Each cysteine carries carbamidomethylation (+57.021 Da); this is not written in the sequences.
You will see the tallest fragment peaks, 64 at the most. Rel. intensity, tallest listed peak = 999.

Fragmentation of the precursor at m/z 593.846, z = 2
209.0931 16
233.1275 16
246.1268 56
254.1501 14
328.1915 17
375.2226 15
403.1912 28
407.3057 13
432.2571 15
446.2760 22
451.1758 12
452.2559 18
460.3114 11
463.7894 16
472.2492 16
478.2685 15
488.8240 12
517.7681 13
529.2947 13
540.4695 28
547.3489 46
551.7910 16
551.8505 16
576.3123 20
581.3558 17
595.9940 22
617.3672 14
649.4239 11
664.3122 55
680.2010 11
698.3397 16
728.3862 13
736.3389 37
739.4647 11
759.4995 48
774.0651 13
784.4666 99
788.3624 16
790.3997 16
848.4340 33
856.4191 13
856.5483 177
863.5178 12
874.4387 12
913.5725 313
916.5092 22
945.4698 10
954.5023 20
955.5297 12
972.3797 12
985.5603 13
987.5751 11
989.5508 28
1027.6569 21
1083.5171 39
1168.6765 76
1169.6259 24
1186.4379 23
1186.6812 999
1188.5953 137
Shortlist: {"CLGPLVSK[+86.0368]VK": "tentative, 55%", "CLGPLVSKVK[+86.0368]": "speculative, 35%"}
Positional isomers that this scan does not fully resolve.
From protein: Cullin-associated NEDD8-dissociated protein 1 (Cand1, Q6ZQ38); Protein positions: 71-80; Species: Mus musculus; Measured neutral mass: 1185.677 Da
Assigned peaks (first sequence):
ion	m/z
a2	246.1268
y3	460.3114
y4	547.3489
y6	759.4995
y7	856.5483
y8	913.5725
p	1186.6812

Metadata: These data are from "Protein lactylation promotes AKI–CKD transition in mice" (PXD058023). Biological source: Mus musculus. Conditions of this sample: material: kidney. The digest was prepared with trypsin. MS used: timsTOF Pro. Processing: isotope clusters collapsed and converted to charge 1; other peaks left as measured.